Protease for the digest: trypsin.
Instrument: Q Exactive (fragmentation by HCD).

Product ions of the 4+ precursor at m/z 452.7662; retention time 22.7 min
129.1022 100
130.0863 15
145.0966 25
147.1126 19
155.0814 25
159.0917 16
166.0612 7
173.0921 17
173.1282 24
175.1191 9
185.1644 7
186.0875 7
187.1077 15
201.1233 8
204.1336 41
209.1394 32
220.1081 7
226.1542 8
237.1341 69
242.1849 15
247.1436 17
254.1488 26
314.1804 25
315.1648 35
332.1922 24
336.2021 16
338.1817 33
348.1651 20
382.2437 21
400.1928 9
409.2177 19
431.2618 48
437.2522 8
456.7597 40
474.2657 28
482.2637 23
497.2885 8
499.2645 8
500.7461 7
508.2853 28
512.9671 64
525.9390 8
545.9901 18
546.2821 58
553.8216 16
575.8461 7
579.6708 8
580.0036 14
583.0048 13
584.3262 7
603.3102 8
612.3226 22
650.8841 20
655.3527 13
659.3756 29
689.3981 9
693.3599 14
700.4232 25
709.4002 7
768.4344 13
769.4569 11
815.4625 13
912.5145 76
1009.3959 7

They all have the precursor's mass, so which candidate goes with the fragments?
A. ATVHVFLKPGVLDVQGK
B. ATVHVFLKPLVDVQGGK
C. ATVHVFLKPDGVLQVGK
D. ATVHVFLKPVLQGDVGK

A (ATVHVFLKPGVLDVQGK). In terms of matched b and y ions, the counts are 20 for A, 17 for B, 18 for C and 17 for D.

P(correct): 99%
Peak annotations:
| m/z | ion |
|---|---|
| 147.11 | y1 +K |
| 204.13 | y2 +G |
| 332.19 | y3 +Q |
| 431.26 | y4 +V |
| 546.28 | y5 +D |
| 659.38 | y6 +L |
| 815.46 | y8 +GV |
| 912.51 | y9 +P |
| 456.76 | y9 2+ |
| 650.88 | y12 2+ +FLK |
| 700.42 | y13 2+ +V |
| 512.97 | y14 3+ +H |
| 545.99 | y15 3+ +V |
| 579.67 | y16 3+ +T |
| 173.09 | b2 +AT |
| 409.22 | b4 +VH |
| 508.29 | b5 +V |
| 655.35 | b6 +F |
| 768.43 | b7 +L |
| 689.40 | b13 2+ |
| 129.10 | y1-H2O |
| 130.09 | y1-NH3 |
| 187.11 | y2-NH3 |
| 314.18 | y3-H2O |
| 315.16 | y3-NH3 |
| 155.08 | b2-H2O |
| 254.15 | b3-H2O |
| 145.10 | a2 |
| 173.13 | int TV-CO |
| 186.09 | int QG |
| 201.12 | int TV |
| 209.14 | int VH-CO |
| 226.15 | int KP |
| 237.13 | int VH |
| 242.18 | int LK |
| 247.14 | int VF |
| 336.20 | int VHV |
| 338.18 | int TVH |
| 382.24 | int KPGV |
| 437.25 | int TVHV |
| 482.26 | int PGVLD |
| 497.29 | int HVFL |
| 580.00 | y16 3+ isotope |